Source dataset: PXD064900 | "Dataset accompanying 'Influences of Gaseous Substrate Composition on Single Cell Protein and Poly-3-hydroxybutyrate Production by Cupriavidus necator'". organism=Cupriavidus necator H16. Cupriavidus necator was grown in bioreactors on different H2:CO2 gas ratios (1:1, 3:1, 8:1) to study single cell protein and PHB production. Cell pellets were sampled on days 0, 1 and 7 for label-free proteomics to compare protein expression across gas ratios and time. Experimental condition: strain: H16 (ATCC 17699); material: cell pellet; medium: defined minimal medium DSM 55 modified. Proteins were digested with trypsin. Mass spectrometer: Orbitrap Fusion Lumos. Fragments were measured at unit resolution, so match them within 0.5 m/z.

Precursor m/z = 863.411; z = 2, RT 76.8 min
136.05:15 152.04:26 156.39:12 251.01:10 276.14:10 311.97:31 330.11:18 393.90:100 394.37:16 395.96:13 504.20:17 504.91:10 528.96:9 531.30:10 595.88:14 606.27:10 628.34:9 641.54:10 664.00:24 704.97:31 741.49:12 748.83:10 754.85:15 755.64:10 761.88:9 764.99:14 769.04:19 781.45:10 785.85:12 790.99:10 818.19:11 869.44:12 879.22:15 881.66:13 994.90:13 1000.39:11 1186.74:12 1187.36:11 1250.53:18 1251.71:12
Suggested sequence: AGSM[Oxidation]LGSGAVIVM[Oxidation]DETR
Confidence: highly likely
Competing matches: none found
Modifications: oxidation on M4 and oxidation on M13
Theoretical neutral mass: 1724.8073 Da
Explained intensity: 8%
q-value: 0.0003
Protein: NADH-quinone oxidoreductase subunit F (nuoF, Q0KCS5)
Protein positions: 315-331
Measured neutral mass: 1724.807 Da
Fragment matches:
* 276.14 = y2
* 879.22 = y7
* 1250.53 = y12
* 1251.71 = y12 13C